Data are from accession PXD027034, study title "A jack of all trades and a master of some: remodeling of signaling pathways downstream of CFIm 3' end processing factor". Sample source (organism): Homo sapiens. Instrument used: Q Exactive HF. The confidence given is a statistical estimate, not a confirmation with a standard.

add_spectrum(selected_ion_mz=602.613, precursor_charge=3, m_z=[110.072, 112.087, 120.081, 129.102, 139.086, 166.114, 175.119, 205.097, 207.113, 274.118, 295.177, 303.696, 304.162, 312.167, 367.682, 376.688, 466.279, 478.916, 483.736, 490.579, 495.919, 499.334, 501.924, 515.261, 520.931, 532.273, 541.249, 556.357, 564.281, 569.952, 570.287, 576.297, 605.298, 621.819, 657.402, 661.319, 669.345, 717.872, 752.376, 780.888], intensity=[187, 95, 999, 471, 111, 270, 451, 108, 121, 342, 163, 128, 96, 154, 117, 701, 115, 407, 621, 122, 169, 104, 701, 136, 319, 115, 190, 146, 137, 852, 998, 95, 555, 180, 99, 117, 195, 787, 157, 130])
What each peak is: [(175.119, "y1"), (166.114, "y2^2+"), (312.167, "y4^2+"), (752.376, "y5"), (376.688, "y5^2+"), (483.736, "y7^2+"), (541.249, "y8^2+"), (605.298, "y9^2+"), (669.345, "y10^2+"), (717.872, "y11^2+"), (478.916, "y11^3+"), (205.097, "b2"), (367.682, "y5-H2O^2+"), (780.888, "y13-H3PO4^2+"), (274.118, "b3-H3PO4"), (569.952, "p-H3PO4^3+"), (112.087, "Imm-R-NH3"), (120.081, "Imm-F"), (570.287, "p-H3PO4^3+ isotope")]
Sequence: FGS(ph)PKKDVDEYERR (99%)
Elemental formula: C75H117N22O28P; Species: Homo sapiens; Precursor neutral mass: 1804.817 Da; Stretches of unproven order: F1-G2, V8-D9, Y11-E12